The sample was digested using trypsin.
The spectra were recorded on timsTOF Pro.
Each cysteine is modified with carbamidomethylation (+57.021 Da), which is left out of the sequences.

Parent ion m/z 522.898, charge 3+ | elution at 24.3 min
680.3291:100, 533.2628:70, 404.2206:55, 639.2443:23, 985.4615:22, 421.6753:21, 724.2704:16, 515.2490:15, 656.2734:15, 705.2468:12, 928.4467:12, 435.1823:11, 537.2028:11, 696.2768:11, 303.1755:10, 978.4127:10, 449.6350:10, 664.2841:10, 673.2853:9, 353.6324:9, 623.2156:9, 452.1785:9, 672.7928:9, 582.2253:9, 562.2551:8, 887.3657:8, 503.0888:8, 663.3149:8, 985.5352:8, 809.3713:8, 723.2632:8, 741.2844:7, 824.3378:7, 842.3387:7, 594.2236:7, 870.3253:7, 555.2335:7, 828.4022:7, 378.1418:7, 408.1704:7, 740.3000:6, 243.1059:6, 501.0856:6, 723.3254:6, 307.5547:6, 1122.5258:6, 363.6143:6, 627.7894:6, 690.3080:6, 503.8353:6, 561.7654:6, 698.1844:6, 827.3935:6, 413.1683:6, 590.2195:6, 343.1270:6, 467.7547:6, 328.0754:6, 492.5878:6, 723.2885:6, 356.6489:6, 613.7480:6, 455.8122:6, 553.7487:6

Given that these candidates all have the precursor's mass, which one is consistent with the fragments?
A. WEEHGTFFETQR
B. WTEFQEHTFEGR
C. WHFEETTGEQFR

A; WEEHGTFFETQR. Matched b and y ions: 13 for A, 0 for B and 0 for C.

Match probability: 99%
Marked peaks:
m/z 303.1755: y2
m/z 404.2206: y3
m/z 435.1823: b7-H2O^2+
m/z 515.2490: y4-H2O
m/z 533.2628: y4
m/z 561.7654: y9^2+
m/z 582.2253: b4
m/z 639.2443: b5
m/z 663.3149: y5-NH3
m/z 680.3291: y5
m/z 740.3000: b6
m/z 809.3713: y6-H2O
m/z 827.3935: y6
m/z 887.3657: b7
m/z 928.4467: y7
m/z 985.4615: y8
m/z 1122.5258: y9